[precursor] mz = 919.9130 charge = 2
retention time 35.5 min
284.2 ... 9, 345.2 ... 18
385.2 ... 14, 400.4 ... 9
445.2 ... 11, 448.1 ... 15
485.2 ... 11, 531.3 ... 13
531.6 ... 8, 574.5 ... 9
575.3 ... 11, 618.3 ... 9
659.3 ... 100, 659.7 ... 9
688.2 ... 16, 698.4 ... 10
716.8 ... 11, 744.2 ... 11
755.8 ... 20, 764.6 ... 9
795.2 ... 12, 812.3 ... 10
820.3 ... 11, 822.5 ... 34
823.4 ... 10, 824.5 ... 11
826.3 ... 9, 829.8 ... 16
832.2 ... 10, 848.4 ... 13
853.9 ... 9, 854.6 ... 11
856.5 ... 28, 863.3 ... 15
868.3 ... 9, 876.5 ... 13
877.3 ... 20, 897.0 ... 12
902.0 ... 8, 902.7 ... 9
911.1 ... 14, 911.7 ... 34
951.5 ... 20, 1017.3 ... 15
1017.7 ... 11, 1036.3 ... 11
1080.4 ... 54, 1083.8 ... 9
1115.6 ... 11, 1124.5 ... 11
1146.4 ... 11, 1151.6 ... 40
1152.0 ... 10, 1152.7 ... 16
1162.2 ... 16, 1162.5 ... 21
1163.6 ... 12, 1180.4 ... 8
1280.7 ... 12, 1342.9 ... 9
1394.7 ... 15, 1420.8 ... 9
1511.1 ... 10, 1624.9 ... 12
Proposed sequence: ITDDNEAEEYPDATKK
Posterior probability: 99%
Close rivals: none
Modified residues: none
Share of listed intensity explained: 42%
Bonds covered: 8 of 15
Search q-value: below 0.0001
Source protein: Uncharacterized protein (AB1Y20_006577, A0AB34IY60)
Neutral mass: 1837.811 Da
Order not fixed by the main ion series: I1-T2, P11-K16
Assignments: b4+ 445.2; a5+ 531.3; y9-H2O++ 531.6; y6+ 659.3; b6+ 688.2; y7+ 822.5; y7+ iso1 823.4; precursor-H2O++ 911.1; y8+ 951.5; b9+ 1017.3; y9+ 1080.4; y10+ 1151.6; b10-H2O+ 1162.5; b10-H2O+ iso1 1163.6; b10+ 1180.4; y11+ 1280.7; y12+ 1394.7; y14+ 1624.9

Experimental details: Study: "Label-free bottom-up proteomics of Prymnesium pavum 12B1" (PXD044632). Taxon: Prymnesium parvum. Recorded for this sample: strain: 12B1; material: lyophilized cell pellet; extract: tryptic peptides (urea/SDS lysate). Peptides were produced with trypsin as the protease. The peptide ions were fragmented by CID; the mass spectrometer was Orbitrap Fusion. Fragment tolerance: 0.5 m/z.